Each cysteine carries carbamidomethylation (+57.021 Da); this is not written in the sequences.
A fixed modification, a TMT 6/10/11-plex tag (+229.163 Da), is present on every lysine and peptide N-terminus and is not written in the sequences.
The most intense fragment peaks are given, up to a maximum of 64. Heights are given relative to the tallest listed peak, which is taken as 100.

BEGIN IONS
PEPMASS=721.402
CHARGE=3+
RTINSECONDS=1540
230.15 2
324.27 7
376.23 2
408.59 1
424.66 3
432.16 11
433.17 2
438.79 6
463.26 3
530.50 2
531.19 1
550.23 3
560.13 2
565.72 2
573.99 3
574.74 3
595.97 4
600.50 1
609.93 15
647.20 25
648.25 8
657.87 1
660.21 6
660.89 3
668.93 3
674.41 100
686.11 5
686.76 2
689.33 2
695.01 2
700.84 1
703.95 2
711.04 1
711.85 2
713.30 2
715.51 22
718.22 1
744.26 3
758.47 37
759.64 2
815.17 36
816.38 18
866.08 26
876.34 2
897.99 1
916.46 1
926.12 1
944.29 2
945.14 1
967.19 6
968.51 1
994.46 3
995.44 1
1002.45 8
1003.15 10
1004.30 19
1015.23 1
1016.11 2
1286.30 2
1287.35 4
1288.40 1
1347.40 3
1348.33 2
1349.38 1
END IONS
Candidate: SDSKPSSAEPAPSSK
Conf.: confident, 99%
Other possibilities: none close
Elemental formula: C84[13C]12H159N20[15N]3O32; Calculated monoisotopic mass: 2161.1835 Da; Explained intensity: 68%; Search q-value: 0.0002; Source protein: Brain acid soluble protein 1 (Basp1, Q91XV3); Protein positions: 167-181; Measured neutral mass: 2161.184 Da; Peptide ends: one end was not made by the enzyme; Order not fixed by the main ion series: S1-D2, S3-K4, P5-A8, P10-A11, S14-K15
Peak assignments: 463.26 y2+, 550.23 y3+, 647.20 y4+, 324.27 y4++, 815.17 y6+, 866.08 y13++, 432.16 b2+, 876.34 b4+, 438.79 b4++, 609.93 b8++, 1347.40 b9+, 674.41 b9++, 758.47 b11++, 715.51 p-H2O+++, 433.17 b2+ isotope, 648.25 y4+ isotope, 1348.33 b9+ isotope

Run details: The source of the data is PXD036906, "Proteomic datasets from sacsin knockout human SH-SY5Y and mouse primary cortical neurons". The sample was taken from Mus musculus. Proteins were digested with trypsin. Ions fragmented via CID. Expect fragment mass errors of up to 0.5 m/z.